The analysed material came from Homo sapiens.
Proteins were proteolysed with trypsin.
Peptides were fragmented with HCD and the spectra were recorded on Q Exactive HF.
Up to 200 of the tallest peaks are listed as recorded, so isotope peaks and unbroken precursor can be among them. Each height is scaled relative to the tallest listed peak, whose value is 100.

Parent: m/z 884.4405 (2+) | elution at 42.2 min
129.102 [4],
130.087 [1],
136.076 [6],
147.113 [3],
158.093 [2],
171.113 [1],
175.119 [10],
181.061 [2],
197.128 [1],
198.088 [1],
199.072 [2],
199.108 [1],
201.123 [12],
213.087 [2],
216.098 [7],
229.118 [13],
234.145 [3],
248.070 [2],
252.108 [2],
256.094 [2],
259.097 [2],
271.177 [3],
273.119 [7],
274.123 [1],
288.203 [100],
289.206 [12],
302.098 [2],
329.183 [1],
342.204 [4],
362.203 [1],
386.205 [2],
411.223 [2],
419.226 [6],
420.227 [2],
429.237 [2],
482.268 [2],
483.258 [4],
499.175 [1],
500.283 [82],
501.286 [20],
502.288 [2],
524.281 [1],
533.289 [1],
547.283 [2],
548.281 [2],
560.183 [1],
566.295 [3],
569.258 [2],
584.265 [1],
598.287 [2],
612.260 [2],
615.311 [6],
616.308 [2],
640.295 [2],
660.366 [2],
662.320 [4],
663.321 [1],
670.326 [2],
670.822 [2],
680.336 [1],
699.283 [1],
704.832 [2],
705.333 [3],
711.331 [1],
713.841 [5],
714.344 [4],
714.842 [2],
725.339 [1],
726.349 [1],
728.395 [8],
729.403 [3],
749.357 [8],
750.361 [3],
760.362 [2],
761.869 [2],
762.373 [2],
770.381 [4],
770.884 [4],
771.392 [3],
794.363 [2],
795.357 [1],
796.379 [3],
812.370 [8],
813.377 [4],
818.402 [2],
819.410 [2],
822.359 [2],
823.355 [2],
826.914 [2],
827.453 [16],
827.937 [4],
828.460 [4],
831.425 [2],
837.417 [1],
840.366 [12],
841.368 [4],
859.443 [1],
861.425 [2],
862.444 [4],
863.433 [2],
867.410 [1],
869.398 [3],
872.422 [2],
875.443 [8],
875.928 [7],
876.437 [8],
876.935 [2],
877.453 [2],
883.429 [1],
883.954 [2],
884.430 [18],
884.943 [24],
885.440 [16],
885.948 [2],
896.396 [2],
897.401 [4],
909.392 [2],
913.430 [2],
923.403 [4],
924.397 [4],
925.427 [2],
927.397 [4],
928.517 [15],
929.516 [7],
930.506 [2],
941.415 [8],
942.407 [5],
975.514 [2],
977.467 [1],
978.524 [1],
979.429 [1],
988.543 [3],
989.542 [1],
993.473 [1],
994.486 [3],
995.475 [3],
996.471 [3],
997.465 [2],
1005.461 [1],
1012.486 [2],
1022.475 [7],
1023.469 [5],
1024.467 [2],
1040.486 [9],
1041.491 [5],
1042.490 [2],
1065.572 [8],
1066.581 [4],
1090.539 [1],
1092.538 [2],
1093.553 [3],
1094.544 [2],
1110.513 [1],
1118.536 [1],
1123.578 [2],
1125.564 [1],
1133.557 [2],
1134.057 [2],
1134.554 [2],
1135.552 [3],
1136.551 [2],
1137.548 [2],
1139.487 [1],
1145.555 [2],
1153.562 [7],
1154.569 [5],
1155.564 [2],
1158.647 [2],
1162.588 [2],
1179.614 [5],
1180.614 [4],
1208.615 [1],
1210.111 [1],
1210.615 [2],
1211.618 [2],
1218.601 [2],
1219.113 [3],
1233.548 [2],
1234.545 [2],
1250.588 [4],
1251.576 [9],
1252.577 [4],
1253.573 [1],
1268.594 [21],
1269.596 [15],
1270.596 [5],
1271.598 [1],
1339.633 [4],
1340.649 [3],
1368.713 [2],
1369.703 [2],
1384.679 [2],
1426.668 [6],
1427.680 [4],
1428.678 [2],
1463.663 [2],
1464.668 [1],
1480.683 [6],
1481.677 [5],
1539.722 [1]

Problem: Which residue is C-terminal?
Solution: Residue: arginine (R).

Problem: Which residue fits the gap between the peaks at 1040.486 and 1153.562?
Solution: The spacing of 113.076 matches leucine or isoleucine (L/I), whose residue mass is 113.084.

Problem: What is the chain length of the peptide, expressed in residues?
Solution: It has 15 residues.

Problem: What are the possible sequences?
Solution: DLLSC(+57.02)NHTVLDPDLR - almost certain, 99%

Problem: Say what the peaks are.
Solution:
175.12 → y1
288.20 → y2
500.28 → y4
615.31 → y5
728.40 → y6
827.45 → y7
928.52 → y8
1065.57 → y9
533.29 → y9(2+)
1179.61 → y10
1339.63 → y11
670.33 → y11(2+)
1426.67 → y12
713.84 → y12(2+)
770.38 → y13(2+)
826.91 → y14(2+)
229.12 → b2
342.20 → b3
429.24 → b4
840.37 → b7
941.42 → b8
1040.49 → b9
1153.56 → b10
1268.59 → b11
1480.68 → b13
158.09 → y1-NH3
271.18 → y2-NH3
386.21 → y3-NH3
482.27 → y4-H2O
483.26 → y4-NH3
598.29 → y5-NH3
524.28 → y9-H2O(2+)
1162.59 → y10-NH3
704.83 → y12-H2O(2+)
705.33 → y12-NH3(2+)
761.87 → y13-NH3(2+)
818.40 → y14-NH3(2+)
411.22 → b4-H2O
822.36 → b7-H2O
923.40 → b8-H2O
1022.48 → b9-H2O
1135.55 → b10-H2O
1250.59 → b11-H2O
1251.58 → b11-NH3
1463.66 → b13-NH3
201.12 → a2
812.37 → a7
1012.49 → a9
875.44 → parent-H2O(2+)
875.93 → parent-NH3(2+)
213.09 → int. DP
248.07 → int. SC(+57.02)
252.11 → int. NH
499.18 → int. SC(+57.02)NH
289.21 → y2 isotope
501.29 → y4 isotope
502.29 → y4 2nd isotope
670.82 → y11(2+) isotope
714.34 → y12(2+) isotope
714.84 → y12(2+) 2nd isotope
729.40 → y6 isotope
762.37 → y13-NH3(2+) isotope
770.88 → y13(2+) isotope
771.39 → y13(2+) 2nd isotope
813.38 → a7 isotope
828.46 → y7 isotope
841.37 → b7 isotope
876.44 → parent-NH3(2+) isotope
876.94 → parent-NH3(2+) 2nd isotope
929.52 → y8 isotope
1023.47 → b9-H2O isotope
1024.47 → b9-H2O 2nd isotope
1041.49 → b9 isotope
1042.49 → b9 2nd isotope
1066.58 → y9 isotope
1136.55 → b10-H2O isotope
1137.55 → b10-H2O 2nd isotope
1154.57 → b10 isotope
1155.56 → b10 2nd isotope
1180.61 → y10 isotope
1252.58 → b11-NH3 isotope
1253.57 → b11-NH3 2nd isotope
1269.60 → b11 isotope
1270.60 → b11 2nd isotope
1271.60 → b11 3rd isotope
1427.68 → y12 isotope
1428.68 → y12 2nd isotope
1464.67 → b13-NH3 isotope
1481.68 → b13 isotope

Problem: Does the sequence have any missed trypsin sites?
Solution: None.

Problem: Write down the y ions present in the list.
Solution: y1, y2, y4, y5, y6, y7, y8, y9, y10, y11, y12, y13 and y14.

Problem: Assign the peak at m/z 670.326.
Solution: The peak at m/z 670.326 belongs to y11(2+), i.e. the last 11 residues (CNHTVLDPDLR), charge 2+.

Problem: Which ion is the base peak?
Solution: Identity of m/z 288.203: y2 - the last 2 residues (LR), charge 1+.